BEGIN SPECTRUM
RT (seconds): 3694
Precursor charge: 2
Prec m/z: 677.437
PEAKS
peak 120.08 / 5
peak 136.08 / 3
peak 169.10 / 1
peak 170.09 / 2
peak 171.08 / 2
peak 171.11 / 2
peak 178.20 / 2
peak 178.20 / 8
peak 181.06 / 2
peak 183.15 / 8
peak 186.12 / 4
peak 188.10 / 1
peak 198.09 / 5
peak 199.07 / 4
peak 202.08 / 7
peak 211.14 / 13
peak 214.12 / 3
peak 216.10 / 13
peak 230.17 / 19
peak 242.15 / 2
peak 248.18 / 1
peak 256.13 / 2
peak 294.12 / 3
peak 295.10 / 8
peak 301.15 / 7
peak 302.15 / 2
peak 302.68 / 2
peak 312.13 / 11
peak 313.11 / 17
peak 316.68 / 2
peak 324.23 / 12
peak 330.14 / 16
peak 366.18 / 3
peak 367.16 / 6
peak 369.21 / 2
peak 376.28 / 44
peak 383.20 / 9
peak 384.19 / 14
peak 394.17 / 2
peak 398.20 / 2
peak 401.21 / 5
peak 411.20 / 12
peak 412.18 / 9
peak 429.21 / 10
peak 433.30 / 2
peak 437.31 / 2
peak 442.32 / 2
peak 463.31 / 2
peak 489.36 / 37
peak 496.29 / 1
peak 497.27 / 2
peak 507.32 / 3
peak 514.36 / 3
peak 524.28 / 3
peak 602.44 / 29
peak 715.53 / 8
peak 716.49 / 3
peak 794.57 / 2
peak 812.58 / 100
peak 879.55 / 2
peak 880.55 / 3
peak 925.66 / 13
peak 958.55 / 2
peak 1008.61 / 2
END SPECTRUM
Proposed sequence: QSNVLPIIIK[TMT6plex]
Match confidence: 0.99
Molecular formula: C60[13C]4H113N14[15N]O16
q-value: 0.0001
Protein: Translation initiation factor IF-2, mitochondrial (Mtif2, Q91YJ5)
Location: 512-521
Protein's organism: Mus musculus
Fragment ions: {"812.58": "y5", "376.28": "y1", "489.36": "y2", "602.44": "y3", "230.17": "cleaved tag", "313.11": "b3-NH3", "330.14": "b3", "925.66": "y6", "216.10": "b2", "211.14": "internal LP", "324.23": "internal LPI", "411.20": "b4-H2O", "312.13": "b3-H2O", "429.21": "b4", "412.18": "b4-NH3", "715.53": "y4", "183.15": "internal LP-CO", "202.08": "internal SN", "301.15": "internal SNV", "401.21": "a4", "198.09": "b2-H2O", "186.12": "internal NV-CO", "199.07": "b2-NH3", "524.28": "b5-H2O", "214.12": "internal NV", "302.15": "a3", "437.31": "internal LPII", "188.10": "a2"}

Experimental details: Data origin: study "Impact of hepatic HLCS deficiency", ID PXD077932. Derived from Mus musculus. The sample: run type: fraction series; material: liver; genotype: Hlcs floxed; time: 24 h fasted; tmt mix: eGFP-injected control and iCre-injected Hlcs liver knockout; fraction: 6. Proteins were subjected to digestion with trypsin. MS2 spectra: HCD, acquired on Orbitrap Fusion Lumos.